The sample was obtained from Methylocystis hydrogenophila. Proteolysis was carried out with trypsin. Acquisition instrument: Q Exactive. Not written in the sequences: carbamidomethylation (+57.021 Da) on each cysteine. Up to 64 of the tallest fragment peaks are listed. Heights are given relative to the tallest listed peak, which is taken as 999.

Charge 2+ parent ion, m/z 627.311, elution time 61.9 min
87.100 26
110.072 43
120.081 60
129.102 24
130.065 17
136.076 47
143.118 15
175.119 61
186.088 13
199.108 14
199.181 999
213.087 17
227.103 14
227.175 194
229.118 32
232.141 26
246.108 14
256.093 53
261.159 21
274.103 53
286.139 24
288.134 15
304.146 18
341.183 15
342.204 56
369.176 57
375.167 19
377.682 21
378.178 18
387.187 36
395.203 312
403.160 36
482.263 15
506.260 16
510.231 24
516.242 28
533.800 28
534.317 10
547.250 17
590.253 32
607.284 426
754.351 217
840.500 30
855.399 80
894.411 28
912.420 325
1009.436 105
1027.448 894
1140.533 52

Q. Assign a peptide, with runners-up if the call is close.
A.
1) LIDGTFPDYGR (confidence 0.99)

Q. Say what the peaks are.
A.
175.119,y1
232.141,y2
395.203,y3
510.231,y4
607.284,y5
304.146,y5++
754.351,y6
377.682,y6++
855.399,y7
912.420,y8
1027.448,y9
1140.533,y10
227.175,b2
342.204,b3
378.178,y3-NH3
590.253,y5-NH3
894.411,y8-H2O
1009.436,y9-H2O
482.263,b5-H2O
199.181,a2
213.087,internal PD
229.118,internal ID
256.093,internal DGT-H2O
274.103,internal DGT
286.139,internal IDG
387.187,internal IDGT
120.081,immonium F
136.076,immonium Y

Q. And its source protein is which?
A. Beta sliding clamp (F7D13_08615, A0ABX6EIX3, Methylocystis rosea), residues 242 to 252; it is shared, with other genes numbering 1.

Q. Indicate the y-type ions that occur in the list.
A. y1, y2, y3, y4, y5, y6, y7, y8, y9 and y10.

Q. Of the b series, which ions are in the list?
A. b2 and b3.